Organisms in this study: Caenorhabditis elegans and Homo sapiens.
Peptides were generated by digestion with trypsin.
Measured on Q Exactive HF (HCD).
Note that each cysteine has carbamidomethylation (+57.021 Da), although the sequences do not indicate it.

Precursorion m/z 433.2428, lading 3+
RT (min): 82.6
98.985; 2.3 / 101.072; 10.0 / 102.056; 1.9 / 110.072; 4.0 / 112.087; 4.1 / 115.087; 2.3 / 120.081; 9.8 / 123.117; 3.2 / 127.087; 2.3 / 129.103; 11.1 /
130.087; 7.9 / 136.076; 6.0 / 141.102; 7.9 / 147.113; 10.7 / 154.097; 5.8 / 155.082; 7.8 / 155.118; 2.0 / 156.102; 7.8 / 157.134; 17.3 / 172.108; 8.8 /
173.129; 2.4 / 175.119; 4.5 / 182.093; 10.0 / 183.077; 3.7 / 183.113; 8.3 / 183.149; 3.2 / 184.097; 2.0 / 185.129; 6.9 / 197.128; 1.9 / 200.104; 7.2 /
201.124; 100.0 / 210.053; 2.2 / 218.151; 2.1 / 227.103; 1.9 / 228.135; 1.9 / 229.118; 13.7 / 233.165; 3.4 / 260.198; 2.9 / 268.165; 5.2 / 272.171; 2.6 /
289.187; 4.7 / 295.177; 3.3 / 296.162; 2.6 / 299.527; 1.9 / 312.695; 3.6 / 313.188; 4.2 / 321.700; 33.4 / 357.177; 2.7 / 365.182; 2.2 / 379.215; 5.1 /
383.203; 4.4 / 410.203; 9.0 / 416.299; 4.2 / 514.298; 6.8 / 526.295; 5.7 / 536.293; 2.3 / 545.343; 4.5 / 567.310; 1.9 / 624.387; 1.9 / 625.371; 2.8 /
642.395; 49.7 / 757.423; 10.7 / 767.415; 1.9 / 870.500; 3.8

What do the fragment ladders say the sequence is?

At charge 3+, a precursor m/z of 433.2428 gives a neutral mass of 1296.707 Da.

y ladder, read from the C-terminal end, beginning with water plus a proton (19.018):
y1 147.113: +128.095 = K
y2 260.198: +113.085 = L/I
y3 416.299: +156.101 = R
y4 545.343: +129.044 = E
y5 642.395: +97.052 = P
y6 757.423: +115.028 = D
y7 870.500: +113.077 = L/I
From the last y ion to the whole peptide (MH+): 427.21 = a gap (residues unknown)

b ladder, read from the N-terminal end, beginning with a proton (1.007):
b2 229.118: +228.111 = a gap, perhaps D + L/I, or E + V, or M + P
b3 357.177: +128.059 = Q

From b 357.177, y 870.500 and the neutral mass: 71.04 = A

What the steps support is <gap 228.111>QALDPERLK; they leave the rest open. L stands for leucine or isoleucine, which have the same mass.

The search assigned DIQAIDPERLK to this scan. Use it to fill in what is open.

DI accounts for the 228.111 gap (calc. 228.111).
The peptide's calculated mass is 1296.704 Da.

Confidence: 0.99
Interpreted peaks: {"101.07": "imm(Q)", "102.06": "imm(E)", "112.09": "imm(R-NH3)", "129.10": "y1-H2O", "130.09": "y1-NH3", "147.11": "y1", "157.13": "int AI-CO", "172.11": "int QA-CO", "185.13": "int AI", "200.10": "int QA", "201.12": "a2", "227.10": "int PE", "229.12": "b2", "260.20": "y2", "312.70": "y5-H2O 2+", "313.19": "y5-NH3 2+", "321.70": "y5 2+", "357.18": "b3", "379.22": "y6 2+", "383.20": "int PER", "410.20": "b4-H2O", "416.30": "y3", "526.30": "y9-H2O 2+", "545.34": "y4", "624.39": "y5-H2O", "625.37": "y5-NH3", "642.40": "y5", "757.42": "y6", "870.50": "y7"}